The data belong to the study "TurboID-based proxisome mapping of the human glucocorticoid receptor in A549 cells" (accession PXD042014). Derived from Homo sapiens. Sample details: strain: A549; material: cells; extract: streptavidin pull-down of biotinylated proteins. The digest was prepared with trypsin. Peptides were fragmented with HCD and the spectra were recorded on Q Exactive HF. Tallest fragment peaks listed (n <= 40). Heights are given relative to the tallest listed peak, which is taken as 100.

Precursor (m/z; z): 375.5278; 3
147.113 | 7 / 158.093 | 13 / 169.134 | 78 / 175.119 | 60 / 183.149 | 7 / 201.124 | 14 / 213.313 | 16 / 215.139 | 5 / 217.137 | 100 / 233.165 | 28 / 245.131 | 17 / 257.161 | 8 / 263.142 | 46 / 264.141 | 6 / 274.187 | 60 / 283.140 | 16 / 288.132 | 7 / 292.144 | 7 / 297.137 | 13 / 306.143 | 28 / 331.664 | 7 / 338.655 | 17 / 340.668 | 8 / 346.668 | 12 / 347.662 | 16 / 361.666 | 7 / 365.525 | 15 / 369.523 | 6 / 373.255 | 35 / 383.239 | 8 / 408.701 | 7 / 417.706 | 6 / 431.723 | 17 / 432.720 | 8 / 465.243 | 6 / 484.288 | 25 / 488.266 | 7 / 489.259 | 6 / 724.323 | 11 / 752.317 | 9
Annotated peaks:
- y1-17, 158.093
- y1, 175.119
- a2, 233.165
- y2-17, 257.161
- y2, 274.187
- y6-18^2, 346.668
- precursor-18^3, 369.523
- y3, 373.255
- y8^2, 432.720
- y9^2, 489.259
- a7, 724.323
- b7, 752.317
What it could be: {"FIGPSPEVVR + an aluminium ion in place of three protons (+23.958 Da) (site open)": "probable"}
Taxon: Homo sapiens | Observed mass: 1123.562 Da